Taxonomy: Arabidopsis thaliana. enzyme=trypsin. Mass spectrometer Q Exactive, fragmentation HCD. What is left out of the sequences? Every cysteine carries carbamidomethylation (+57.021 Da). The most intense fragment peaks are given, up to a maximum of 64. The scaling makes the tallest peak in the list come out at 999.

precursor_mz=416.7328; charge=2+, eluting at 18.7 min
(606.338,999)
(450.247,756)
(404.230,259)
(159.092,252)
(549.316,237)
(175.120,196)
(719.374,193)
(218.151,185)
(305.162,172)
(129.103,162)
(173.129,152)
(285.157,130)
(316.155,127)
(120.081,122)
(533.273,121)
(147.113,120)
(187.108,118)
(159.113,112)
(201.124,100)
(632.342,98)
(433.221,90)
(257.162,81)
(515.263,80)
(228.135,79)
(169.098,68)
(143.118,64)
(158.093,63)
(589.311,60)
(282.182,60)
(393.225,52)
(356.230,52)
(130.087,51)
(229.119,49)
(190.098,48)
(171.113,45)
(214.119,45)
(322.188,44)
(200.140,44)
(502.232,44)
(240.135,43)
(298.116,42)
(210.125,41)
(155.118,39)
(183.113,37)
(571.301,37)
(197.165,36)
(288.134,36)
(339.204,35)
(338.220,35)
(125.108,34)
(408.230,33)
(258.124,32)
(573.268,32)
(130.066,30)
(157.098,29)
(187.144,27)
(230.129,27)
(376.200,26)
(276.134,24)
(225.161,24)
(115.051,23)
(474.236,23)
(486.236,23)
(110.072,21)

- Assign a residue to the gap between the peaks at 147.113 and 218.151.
  Gap: 71.038 | Match: alanine (A) | Residue mass: 71.037

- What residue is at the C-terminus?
  Lysine [K].

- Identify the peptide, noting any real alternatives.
  LSVEWAK
P(correct): 0.99

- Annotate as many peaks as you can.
  404.230	y3
159.092	Imm-W
719.374	y6
218.151	y2
129.103	y1-H2O
173.129	a2
533.273	y4
147.113	y1
201.124	b2
632.342	y5
515.263	y4-H2O
282.182	b3-H2O
130.087	y1-NH3
200.140	y2-H2O
502.232	internal SVEW
183.113	b2-H2O
486.236	internal VEWA

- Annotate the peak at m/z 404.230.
  m/z 404.230, ion y3, the last 3 residues (WAK), charge 1+.

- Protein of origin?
  Serine/arginine-rich splicing factor RS31 (RS31, P92964), residues 67 to 73; number of other genes with the same peptide: 5.